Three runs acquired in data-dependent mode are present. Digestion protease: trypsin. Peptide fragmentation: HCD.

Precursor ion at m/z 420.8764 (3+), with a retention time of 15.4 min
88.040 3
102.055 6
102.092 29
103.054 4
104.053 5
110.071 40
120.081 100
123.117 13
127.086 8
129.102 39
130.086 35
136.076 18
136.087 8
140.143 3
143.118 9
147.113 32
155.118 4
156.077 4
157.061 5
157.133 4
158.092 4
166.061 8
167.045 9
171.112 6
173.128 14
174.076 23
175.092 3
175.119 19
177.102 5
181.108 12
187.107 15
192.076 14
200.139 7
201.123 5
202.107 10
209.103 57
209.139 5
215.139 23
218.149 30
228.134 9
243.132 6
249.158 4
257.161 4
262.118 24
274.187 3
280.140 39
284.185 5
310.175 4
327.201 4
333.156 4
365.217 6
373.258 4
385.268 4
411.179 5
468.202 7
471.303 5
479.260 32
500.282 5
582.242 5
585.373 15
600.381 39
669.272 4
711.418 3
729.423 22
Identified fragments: 104.053 [imm(M)] | 110.071 [imm(H)] | 120.081 [imm(F)] | 129.102 [y1-H2O] | 130.086 [y1-NH3] | 143.118 [int(LG-CO)] | 147.113 [y1] | 171.112 [int(LG)] | 181.108 [a2] | 200.139 [y2-H2O] | 201.123 [y2-NH3] | 209.103 [b2] | 218.149 [y2] | 228.134 [int(LGG)] | 262.118 [int(GGF)] | 280.140 [b3] | 333.156 [int(GGFA)] | 365.217 [y3] | 411.179 [b4] | 468.202 [b5] | 479.260 [y5] | 582.242 [b6] | 669.272 [b7]
Leading candidate: AHAMGNSLGGFAK - 99%
PTMs: none
Elemental formula: C54H85N17O16S
Monoisotopic mass: 1259.6081 Da
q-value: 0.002
Peptide ends: one end was not made by the enzyme
Residues whose order the peaks leave open: A1-H2